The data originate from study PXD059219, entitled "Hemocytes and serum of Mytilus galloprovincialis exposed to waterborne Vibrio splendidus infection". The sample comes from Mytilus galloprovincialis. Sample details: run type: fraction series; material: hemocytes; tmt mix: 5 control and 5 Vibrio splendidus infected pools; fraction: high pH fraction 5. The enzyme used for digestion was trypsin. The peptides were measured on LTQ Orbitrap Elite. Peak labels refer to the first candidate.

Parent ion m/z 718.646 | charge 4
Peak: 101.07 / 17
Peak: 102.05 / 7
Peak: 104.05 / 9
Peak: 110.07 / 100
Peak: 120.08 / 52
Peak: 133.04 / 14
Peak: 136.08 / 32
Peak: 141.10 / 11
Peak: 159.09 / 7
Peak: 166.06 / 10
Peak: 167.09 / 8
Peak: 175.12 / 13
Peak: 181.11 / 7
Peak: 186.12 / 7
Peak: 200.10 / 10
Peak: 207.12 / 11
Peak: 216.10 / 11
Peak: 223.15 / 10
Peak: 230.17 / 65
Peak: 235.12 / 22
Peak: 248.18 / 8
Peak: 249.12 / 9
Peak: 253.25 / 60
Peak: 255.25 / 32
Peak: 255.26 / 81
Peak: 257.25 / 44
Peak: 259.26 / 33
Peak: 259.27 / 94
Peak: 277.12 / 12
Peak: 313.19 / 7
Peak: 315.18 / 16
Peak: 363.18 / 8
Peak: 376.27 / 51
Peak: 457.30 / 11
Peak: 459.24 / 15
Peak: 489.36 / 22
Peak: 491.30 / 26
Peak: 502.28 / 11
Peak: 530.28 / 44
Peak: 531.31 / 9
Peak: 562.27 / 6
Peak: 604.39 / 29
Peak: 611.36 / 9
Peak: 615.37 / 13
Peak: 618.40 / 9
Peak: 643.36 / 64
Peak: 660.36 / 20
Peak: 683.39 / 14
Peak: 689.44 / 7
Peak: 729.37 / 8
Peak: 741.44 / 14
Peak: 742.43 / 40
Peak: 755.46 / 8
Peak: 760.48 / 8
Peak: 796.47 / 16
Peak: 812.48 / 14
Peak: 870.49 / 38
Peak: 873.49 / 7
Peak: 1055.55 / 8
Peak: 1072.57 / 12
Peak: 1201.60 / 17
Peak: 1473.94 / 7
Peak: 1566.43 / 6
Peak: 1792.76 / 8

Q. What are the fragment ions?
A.
| m/z | ion |
|---|---|
| 376.27 | y1 |
| 491.30 | y2 |
| 604.39 | y3 |
| 741.44 | y4 |
| 812.48 | y5 |
| 459.24 | b2 |
| 530.28 | b3 |
| 643.36 | b4 |
| 742.43 | b5 |
| 870.49 | b6 |
| 1072.57 | b8 |
| 1201.60 | b9 |
| 502.28 | a3 |
| 615.37 | a4 |
| 313.19 | internal AQL |
| 363.18 | internal PHQ |
| 562.27 | internal PHQAQ |
| 101.07 | Imm-Q |
| 102.05 | Imm-E |
| 104.05 | Imm-M |
| 110.07 | Imm-H |
| 230.17 | intact tag |

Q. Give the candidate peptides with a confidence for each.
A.
1. [TMT6plex]-DNALVQMAEPHQAQLAIAHLDK[TMT6plex]: confident